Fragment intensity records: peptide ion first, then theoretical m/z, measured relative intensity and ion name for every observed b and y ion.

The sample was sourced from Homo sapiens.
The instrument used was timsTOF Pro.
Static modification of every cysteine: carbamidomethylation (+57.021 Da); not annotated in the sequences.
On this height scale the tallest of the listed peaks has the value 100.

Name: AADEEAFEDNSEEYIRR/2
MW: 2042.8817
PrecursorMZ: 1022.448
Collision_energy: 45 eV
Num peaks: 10
258.108 30 b3
387.151 54 b4
516.194 99 b5
587.231 85 b6
607.367 75 y4
734.299 27 b7
978.369 100 b9
1066.528 32 y8
1181.555 44 y9
1310.597 54 y10

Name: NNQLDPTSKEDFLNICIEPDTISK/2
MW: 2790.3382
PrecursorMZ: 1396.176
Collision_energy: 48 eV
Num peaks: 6
448.277 81 y4
470.236 74 b4
660.356 85 y6
789.399 37 y7
998.490 78 b9
1062.514 100 y9

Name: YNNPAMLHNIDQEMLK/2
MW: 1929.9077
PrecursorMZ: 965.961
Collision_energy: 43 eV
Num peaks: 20
260.197 16 y2
278.114 100 b2
391.237 50 y3
392.156 47 b3
489.209 43 b4
520.280 40 y4
560.246 25 b5
648.339 76 y5
691.287 69 b6
763.365 33 y6
804.371 56 b7
876.450 54 y7
941.430 38 b8
990.492 22 y8
1055.473 19 b9
1127.551 28 y9
1168.557 7 b10
1240.635 41 y10
1283.584 17 b11
1371.676 15 y11

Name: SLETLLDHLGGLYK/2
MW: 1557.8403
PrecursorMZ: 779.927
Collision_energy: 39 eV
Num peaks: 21
201.123 51 b2
310.176 85 y2
330.166 71 b3
431.214 11 b4
480.282 54 y4
537.303 100 y5
544.298 48 b5
650.387 41 y6
657.382 41 b6
772.409 36 b7
787.446 26 y7
902.473 63 y8
909.468 34 b8
1015.557 46 y9
1022.552 58 b9
1128.641 11 y10
1136.595 26 b11
1229.689 48 y11
1249.679 13 b12
1358.731 53 y12
1412.742 12 b13

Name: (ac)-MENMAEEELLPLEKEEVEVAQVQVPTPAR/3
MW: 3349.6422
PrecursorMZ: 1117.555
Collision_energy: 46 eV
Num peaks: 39
303.101 36 b2
343.209 43 y3
384.722 34 y7++
417.144 57 b3
498.285 50 y9++
533.804 31 y10++
541.309 100 y5
548.184 56 b4
619.221 47 b5
640.378 87 y6
647.859 42 y12++
697.394 37 y13++
748.264 9 b6
768.436 65 y7
826.436 17 y15++
867.505 82 y8
877.307 20 b7
890.484 42 y16++
995.563 50 y9
1006.349 22 b8
1028.976 25 b17++
1060.073 48 y19++
1066.600 54 y10
1093.498 33 b18++
1116.615 25 y20++
1119.433 61 b9
1143.032 31 b19++
1165.669 16 y11
1173.157 36 y21++
1178.550 31 b20++
1232.517 17 b10
1237.679 28 y22++
1292.114 17 b22++
1294.711 9 y12
1302.200 39 y23++
1366.721 23 y24++
1402.240 16 y25++
1405.677 22 b24++
1467.760 34 y26++

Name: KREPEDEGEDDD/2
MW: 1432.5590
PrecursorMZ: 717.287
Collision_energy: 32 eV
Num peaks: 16
249.072 54 y2
364.099 32 y3
414.246 42 b3
493.141 15 y4
511.299 34 b4
550.163 69 y5
640.341 53 b5
679.205 79 y6
755.368 100 b6
794.232 37 y7
884.411 62 b7
941.432 55 b8
1020.328 29 y9
1070.475 28 b9
1185.502 9 b10
1305.471 7 y11

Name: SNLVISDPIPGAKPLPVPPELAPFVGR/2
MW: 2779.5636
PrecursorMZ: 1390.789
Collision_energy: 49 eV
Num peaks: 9
232.140 8 y2
315.166 30 b3
414.235 7 b4
478.277 16 y4
729.378 14 b7
759.451 27 y7
1082.599 15 y10
1389.774 6 b14
1391.805 100 y13

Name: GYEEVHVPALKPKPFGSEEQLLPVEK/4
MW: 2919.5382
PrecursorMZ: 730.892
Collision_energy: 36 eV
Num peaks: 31
236.642 49 y4++
276.155 24 y2
350.135 27 b3
358.156 12 b6++
375.224 10 y3
472.277 100 y4
479.177 21 b4
548.277 9 b10++
578.246 27 b5
585.361 34 y5
612.325 21 b11++
688.359 44 y12++
698.445 30 y6
715.305 13 b6
736.885 30 y13++
814.373 23 b7
826.503 20 y7
849.459 23 y15++
875.470 5 b16++
913.507 5 y16++
918.986 29 b17++
955.546 22 y8
982.463 18 b9
983.507 40 b18++
1048.028 28 b19++
1054.094 30 y19++
1095.547 5 b10
1103.628 20 y20++
1112.058 22 b20++
1168.600 13 b21++
1223.642 11 b11

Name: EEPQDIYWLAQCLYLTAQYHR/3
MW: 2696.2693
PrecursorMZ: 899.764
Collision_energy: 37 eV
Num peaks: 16
444.738 64 y7++
526.270 89 y8++
582.812 86 y9++
599.231 33 b5
674.337 42 y5
775.385 28 y6
818.917 100 y13++
875.378 32 b7
888.469 18 y7
911.956 51 y14++
993.488 80 y15++
1050.030 86 y16++
1051.532 14 y8
1061.457 34 b8
1107.544 70 y17++
1171.573 71 y18++

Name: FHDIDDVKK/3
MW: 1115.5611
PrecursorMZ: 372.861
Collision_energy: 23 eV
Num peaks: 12
275.208 36 y2
285.135 100 b2
374.276 37 y3
400.162 40 b3
416.724 23 y7++
485.254 6 y8++
489.303 26 y4
513.246 13 b4
604.330 18 y5
628.273 8 b5
743.299 14 b6
832.441 23 y7

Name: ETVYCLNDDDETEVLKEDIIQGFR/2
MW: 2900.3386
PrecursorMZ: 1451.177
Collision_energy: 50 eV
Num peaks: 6
322.187 96 y2
379.209 87 y3
733.436 48 y6
977.505 43 y8
995.414 96 b8
1547.843 100 y13

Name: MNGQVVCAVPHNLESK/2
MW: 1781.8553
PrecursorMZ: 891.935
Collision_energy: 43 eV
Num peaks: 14
246.091 65 b2
303.112 77 b3
363.187 37 y3
431.171 36 b4
530.239 68 b5
590.314 28 y5
727.373 65 y6
824.426 100 y7
860.375 51 b8
923.495 28 y8
959.444 12 b9
994.532 40 y9
1154.562 58 y10
1537.779 12 y14

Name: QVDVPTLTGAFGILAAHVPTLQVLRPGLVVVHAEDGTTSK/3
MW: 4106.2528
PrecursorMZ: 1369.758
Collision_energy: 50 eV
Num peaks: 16
343.161 100 b3
442.230 63 b4
493.262 59 y5
539.282 79 b5
753.414 16 b7
808.368 21 y8
854.462 48 b8
982.520 54 b10
1143.564 59 y11
1159.147 41 y22++
1208.682 44 y23++
1348.248 33 y26++
1348.268 35 b26++
1404.790 17 y27++
1627.406 32 y32++
1691.911 38 b17

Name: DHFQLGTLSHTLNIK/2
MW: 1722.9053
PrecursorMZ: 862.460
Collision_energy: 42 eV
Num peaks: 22
253.093 77 b2
260.197 36 y2
374.240 25 y3
400.162 100 b3
487.324 16 y4
528.220 96 b4
588.372 27 y5
641.304 90 b5
698.326 55 b6
725.430 38 y6
799.373 61 b7
812.462 55 y7
912.457 27 b8
925.547 35 y8
999.489 8 b9
1026.594 8 y9
1083.616 24 y10
1136.548 32 b10
1196.700 8 y11
1237.596 19 b11
1350.680 20 b12
1471.827 20 y13